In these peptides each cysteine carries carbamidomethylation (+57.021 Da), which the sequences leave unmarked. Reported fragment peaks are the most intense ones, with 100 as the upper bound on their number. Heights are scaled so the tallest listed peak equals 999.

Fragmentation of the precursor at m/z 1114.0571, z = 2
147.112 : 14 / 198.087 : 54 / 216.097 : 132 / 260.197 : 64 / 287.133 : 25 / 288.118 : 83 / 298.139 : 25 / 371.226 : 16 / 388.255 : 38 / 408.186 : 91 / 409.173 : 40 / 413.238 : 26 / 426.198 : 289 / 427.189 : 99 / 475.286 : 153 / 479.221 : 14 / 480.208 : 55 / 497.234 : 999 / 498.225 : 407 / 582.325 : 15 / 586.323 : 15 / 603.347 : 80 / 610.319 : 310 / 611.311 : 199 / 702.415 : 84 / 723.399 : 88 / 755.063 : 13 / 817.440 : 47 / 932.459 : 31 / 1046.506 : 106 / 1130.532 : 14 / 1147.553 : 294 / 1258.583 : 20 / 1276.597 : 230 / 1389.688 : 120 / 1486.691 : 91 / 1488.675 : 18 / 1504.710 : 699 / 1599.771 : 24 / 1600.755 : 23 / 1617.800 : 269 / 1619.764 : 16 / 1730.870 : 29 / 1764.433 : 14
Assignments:
497.234  b5
1504.710  y13
610.319  b6
1147.553  y10
426.198  b4
1617.800  y14
1276.597  y11
475.286  y4
216.097  internal SQ
1389.688  y12
1046.506  y9
1486.691  y13-H2O
408.186  b4-H2O
723.399  b7
702.415  y6
603.347  y5
260.197  y2
480.208  b5-NH3
198.087  internal SQ-H2O
817.440  y7
409.173  b4-NH3
388.255  y3
932.459  y8
1730.870  y15
413.238  internal ALID
298.139  b3
287.133  internal SQA
1599.771  y14-H2O
1600.755  y14-NH3
1258.583  y11-H2O
371.226  y3-NH3
582.325  a6
586.323  y5-NH3
479.221  b5-H2O
147.112  y1
1130.532  y10-NH3
Suggested sequence: (-17.03)-QVSQALIDLETNDDVQSQLK
Reliability: confident
Modifications: cyclisation to pyroglutamate on the N-terminus | Elemental formula: C94H155N25O37 | Monoisotopic mass: 2226.1016 Da | Intensity explained: 84% | Source protein: Small ribosomal subunit protein eS7 (rps-7, Q23312) | Observed mass: 2226.100 Da | Stretches of unproven order: Q1-S3

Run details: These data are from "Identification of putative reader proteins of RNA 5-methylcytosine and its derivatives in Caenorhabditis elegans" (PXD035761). The sample is from Caenorhabditis elegans. Sample details: material: whole worm lysate, RNA bait pulldown; time: gravid adult; medium: NGM plates with E. coli HB101. Proteins were proteolysed with trypsin. The instrument in this experiment was Q Exactive. The software merged each recognised isotope cluster into one peak at charge 1.